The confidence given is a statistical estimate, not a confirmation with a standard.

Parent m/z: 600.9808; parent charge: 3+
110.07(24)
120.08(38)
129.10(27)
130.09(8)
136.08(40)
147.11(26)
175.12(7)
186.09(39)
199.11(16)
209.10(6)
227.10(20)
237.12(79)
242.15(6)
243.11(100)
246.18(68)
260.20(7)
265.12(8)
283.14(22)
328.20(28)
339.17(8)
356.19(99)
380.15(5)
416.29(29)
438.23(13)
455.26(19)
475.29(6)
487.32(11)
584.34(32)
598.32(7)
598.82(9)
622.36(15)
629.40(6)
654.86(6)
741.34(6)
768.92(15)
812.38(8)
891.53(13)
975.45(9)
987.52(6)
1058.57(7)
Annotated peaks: 237.12 -> a2 | 136.08 -> immonium Y | 120.08 -> immonium F | 129.10 -> y1-H2O | 147.11 -> y1 | 110.07 -> immonium H | 768.92 -> y13++ | 622.36 -> y5 | 598.82 -> y10++ iso1 | 265.12 -> b2 | 130.09 -> y1-NH3 | 1058.57 -> y9 | 598.32 -> y10++ | 260.20 -> y2 | 654.86 -> y11++ | 987.52 -> y8 | 475.29 -> y4 | 380.15 -> b3
Best match: TYDLLHADHLFSQLK
Confidence: confident
Elemental formula: C83H125N21O24 | Precursor error: -0.0 ppm | Intensity explained: 37% | Backbone bonds with an ion: 10 of 14 | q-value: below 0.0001 | Protein's organism: Solanum lycopersicum | Observed mass: 1799.921 Da | Residues whose order the peaks leave open: T1-Y2, D8-L10, S12-Q13

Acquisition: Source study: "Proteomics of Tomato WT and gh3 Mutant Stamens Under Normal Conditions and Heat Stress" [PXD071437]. The sample comes from Solanum lycopersicum. Sample details: strain: Micro-Tom; material: stamens from 10 mm floral buds. Proteolysis: trypsin. Acquisition instrument: Q Exactive.